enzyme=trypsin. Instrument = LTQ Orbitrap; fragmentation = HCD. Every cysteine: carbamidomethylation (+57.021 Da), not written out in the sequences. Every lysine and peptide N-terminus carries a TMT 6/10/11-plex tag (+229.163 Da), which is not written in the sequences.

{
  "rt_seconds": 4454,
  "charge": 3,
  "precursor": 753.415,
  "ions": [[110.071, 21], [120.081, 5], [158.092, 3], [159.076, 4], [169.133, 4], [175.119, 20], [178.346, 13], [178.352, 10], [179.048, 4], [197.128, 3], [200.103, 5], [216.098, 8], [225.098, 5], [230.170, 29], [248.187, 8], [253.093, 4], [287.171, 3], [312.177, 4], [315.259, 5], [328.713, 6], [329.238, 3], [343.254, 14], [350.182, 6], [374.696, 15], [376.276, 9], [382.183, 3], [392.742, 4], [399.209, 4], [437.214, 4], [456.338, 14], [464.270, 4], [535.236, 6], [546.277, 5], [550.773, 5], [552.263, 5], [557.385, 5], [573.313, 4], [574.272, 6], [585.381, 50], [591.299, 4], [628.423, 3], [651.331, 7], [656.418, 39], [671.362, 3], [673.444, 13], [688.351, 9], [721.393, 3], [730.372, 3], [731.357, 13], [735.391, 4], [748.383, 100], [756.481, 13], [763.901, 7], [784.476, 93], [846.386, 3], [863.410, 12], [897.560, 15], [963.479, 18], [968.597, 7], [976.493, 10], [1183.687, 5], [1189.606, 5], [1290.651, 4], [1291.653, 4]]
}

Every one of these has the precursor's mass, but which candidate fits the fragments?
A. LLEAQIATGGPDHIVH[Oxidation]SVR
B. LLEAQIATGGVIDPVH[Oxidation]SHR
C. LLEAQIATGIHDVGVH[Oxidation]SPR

Candidate B, LLEAQIATGGVIDPVH[Oxidation]SHR. The matched b and y ions number 11 for A, 19 for B and 10 for C.

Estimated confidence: 0.90
Interpreted peaks:
110.071	imm(H)
158.092	y1-NH3
159.076	internal TG
169.133	internal PV-CO
175.119	y1
197.128	internal PV
200.103	internal AQ
216.098	internal TGG
225.098	internal SH
230.170	whole tag
312.177	y2
315.259	a1
343.254	b1
350.182	internal PVH[Oxidation]
374.696	y6++
382.183	y3-NH3
399.209	y3
437.214	internal PVH[Oxidation]S
456.338	b2
535.236	y4-NH3
552.263	y4
557.385	a3
574.272	internal PVH[Oxidation]SH
585.381	b3
628.423	a4
651.331	y5
656.418	b4
730.372	y6-H2O
731.357	y6-NH3
748.383	y6
756.481	a5
784.476	b5
846.386	y7-NH3
863.410	y7
897.560	b6
968.597	b7
976.493	y8
1183.687	b10
1189.606	y11
1290.651	y12
1291.653	y12 M+1